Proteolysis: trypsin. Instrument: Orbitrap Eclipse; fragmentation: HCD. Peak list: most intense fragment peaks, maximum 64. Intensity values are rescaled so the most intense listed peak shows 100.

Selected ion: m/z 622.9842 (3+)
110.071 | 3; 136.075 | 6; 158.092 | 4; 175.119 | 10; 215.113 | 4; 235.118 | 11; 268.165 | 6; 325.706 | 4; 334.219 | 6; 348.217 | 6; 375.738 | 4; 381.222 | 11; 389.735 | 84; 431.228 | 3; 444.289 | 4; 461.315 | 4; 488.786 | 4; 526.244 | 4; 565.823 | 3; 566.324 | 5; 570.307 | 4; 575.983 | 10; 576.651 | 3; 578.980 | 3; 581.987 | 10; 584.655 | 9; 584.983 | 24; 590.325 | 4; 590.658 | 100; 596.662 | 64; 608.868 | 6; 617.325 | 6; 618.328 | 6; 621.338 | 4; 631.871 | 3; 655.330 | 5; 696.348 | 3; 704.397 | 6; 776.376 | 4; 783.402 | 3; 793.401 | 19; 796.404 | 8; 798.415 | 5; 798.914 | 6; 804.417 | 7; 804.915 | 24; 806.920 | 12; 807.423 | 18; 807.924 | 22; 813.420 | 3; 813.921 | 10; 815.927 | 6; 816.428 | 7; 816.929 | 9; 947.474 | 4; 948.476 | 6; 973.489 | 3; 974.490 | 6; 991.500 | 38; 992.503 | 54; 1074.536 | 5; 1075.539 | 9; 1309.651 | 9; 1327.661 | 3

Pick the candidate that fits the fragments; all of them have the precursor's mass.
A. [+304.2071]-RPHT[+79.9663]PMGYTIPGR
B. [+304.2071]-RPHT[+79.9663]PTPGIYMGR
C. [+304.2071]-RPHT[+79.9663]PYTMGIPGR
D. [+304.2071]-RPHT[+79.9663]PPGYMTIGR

B, [+304.2071]-RPHT[+79.9663]PTPGIYMGR.

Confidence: confident, 99%
Interpreted peaks: imm(H) = 110.071; imm(Y) = 136.075; y1-NH3 = 158.092; y1 = 175.119; y2-NH3 = 215.113; internal PGI = 268.165; b3^2 = 348.217; b4-H3PO4^2 = 389.735; internal PGIY = 431.228; b1 = 461.315; b6-H3PO4^2 = 488.786; y4 = 526.244; b8-H3PO4^2 = 565.823; precursor-H3PO4^3 = 590.325; y6 = 696.348; y7-NH3 = 776.376; y7 = 793.401; b5 = 973.489; y9 = 991.500; b6 = 1074.536